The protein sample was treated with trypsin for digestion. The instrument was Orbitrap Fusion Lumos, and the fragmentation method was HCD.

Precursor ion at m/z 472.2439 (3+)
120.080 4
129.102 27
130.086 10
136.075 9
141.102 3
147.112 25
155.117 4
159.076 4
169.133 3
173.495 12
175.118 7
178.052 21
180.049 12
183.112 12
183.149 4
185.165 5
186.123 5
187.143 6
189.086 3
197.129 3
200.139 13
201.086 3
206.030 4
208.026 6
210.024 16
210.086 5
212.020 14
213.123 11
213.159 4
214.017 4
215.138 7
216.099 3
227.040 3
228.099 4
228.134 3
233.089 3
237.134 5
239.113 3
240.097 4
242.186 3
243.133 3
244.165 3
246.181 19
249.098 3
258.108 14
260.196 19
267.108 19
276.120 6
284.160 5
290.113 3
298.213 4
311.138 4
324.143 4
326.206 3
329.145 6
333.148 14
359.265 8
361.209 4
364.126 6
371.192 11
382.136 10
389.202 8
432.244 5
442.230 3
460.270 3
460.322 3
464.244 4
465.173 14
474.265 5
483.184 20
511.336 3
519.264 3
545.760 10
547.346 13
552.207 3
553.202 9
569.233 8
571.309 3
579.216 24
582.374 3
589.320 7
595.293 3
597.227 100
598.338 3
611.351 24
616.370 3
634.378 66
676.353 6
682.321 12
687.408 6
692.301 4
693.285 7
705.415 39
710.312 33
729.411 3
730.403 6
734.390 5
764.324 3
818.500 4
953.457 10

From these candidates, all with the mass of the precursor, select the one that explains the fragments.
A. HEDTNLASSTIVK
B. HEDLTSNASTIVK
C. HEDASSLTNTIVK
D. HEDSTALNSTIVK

A fits best.

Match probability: 0.99
Identified fragments:
* 129.102 = y1-H2O
* 130.086 = y1-NH3
* 147.112 = y1
* 159.076 = internal AS
* 185.165 = internal IV-CO
* 187.143 = internal TI-CO
* 189.086 = internal ST
* 197.129 = internal TI-H2O
* 200.139 = internal NL-CO
* 213.159 = internal IV
* 215.138 = internal TI
* 216.099 = internal TN
* 228.134 = internal NL
* 233.089 = b4-H2O 2+
* 239.113 = a2
* 246.181 = y2
* 249.098 = b2-H2O
* 258.108 = internal SST-H2O
* 267.108 = b2
* 276.120 = internal SST
* 290.113 = b5-H2O 2+
* 359.265 = y3
* 364.126 = b3-H2O
* 382.136 = b3
* 389.202 = internal SSTI
* 465.173 = b4-H2O
* 483.184 = b4
* 547.346 = y5
* 569.233 = a5
* 579.216 = b5-H2O
* 597.227 = b5
* 616.370 = y6-H2O
* 634.378 = y6
* 682.321 = a6
* 687.408 = y7-H2O
* 692.301 = b6-H2O
* 693.285 = b6-NH3
* 705.415 = y7
* 710.312 = b6
* 764.324 = b7-NH3
* 818.500 = y8